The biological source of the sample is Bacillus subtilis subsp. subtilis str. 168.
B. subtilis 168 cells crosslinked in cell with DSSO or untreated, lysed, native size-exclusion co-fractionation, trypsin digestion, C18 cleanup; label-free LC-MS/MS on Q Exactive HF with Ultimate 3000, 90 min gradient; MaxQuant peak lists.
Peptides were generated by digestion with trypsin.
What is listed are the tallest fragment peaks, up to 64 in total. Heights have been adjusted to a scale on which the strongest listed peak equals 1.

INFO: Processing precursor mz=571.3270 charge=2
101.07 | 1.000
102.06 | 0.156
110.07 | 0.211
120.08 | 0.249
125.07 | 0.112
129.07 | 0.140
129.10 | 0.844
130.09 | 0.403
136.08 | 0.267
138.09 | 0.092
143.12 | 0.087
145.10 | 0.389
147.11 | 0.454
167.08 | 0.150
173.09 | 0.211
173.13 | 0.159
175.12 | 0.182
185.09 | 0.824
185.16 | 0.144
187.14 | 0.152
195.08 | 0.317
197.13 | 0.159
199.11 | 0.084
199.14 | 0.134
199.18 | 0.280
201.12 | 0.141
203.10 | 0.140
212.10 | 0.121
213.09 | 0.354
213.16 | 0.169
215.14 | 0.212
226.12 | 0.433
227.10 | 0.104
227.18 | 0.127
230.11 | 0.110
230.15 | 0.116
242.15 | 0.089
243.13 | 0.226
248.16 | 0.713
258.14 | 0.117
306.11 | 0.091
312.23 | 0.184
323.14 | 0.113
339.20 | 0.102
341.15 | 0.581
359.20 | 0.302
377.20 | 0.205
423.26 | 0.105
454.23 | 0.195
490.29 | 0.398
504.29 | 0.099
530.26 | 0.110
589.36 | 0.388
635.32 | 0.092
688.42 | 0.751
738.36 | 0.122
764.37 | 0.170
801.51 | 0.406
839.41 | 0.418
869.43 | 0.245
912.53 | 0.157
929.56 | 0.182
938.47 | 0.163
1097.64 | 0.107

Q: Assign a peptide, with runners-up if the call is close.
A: DPQIVVIETK
Match probability: 99%
Also possible: none close

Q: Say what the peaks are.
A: y1 at 147.11, y2 at 248.16, y3 at 377.20, y4 at 490.29, y5 at 589.36, y6 at 688.42, y7 at 801.51, y8 at 929.56, b2 at 213.09, b3 at 341.15, b4 at 454.23, y1-H2O at 129.10, y1-NH3 at 130.09, y2-H2O at 230.15, y3-H2O at 359.20, y8-NH3 at 912.53, b2-H2O at 195.08, b3-H2O at 323.14, a2 at 185.09, IV-CO internal at 185.16, VV internal at 199.14, IV internal at 213.16, IE-CO internal at 215.14, PQ internal at 226.12, QI internal at 242.15, IE internal at 243.13, IVV internal at 312.23, PQI internal at 339.20, Q immonium at 101.07, E immonium at 102.06

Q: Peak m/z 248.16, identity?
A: m/z 248.16 corresponds to y2, i.e. the last 2 residues (TK), charge 1+.